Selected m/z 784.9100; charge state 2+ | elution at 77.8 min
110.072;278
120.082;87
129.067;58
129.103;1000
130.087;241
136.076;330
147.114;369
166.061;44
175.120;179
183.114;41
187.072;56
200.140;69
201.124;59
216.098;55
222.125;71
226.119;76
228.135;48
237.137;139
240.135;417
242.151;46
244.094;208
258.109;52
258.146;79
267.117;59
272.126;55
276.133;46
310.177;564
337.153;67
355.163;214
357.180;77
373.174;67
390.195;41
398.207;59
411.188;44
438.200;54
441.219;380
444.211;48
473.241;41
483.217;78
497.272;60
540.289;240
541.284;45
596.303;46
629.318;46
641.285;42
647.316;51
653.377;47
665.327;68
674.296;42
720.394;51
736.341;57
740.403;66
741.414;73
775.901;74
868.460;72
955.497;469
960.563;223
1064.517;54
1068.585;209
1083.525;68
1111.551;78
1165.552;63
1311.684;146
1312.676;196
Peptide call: EKDQLSQSIVMYK
Conf.: 0.99
Mods: none
Mass error: +8.8 ppm
Organism: Homo sapiens
Measured neutral mass: 1567.805 Da
Stretches of unproven order: none
Fragment matches: y1+ +K (147.114), y2+ +Y (310.177), y3+ +M (441.219), y4+ +V (540.289), y5+ +I (653.377), y6+ +S (740.403), y7+ +Q (868.460), y8+ +S (955.497), y9+ +L (1068.585), y11+ +DQ (1311.684), y12++ +K (720.394), b2+ +EK (258.146), b3+ +D (373.174), y1-H2O+ (129.103), y1-NH3+ (130.087), b2-H2O+ (240.135), b3-H2O+ (355.163), b4-H2O+ (483.217), b5-H2O+ (596.303), parent-H2O++ (775.901), internal LS-H2O (183.114), internal LS (201.124), internal SQ (216.098), internal QL (242.151), internal DQ (244.094), internal DQL (357.180), internal DQLS (444.211), immonium Y (136.076), y11+ iso1 (1312.676)

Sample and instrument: Sample from Homo sapiens. The sample: material: colon mucosa biopsy (sigmoid); clinical group: ulcerative colitis (non-inflamed tissue); method: nanoLC C18, Q Exactive Plus, positive DDA, label-free. Digestion was done with trypsin. Fragmentation used: HCD.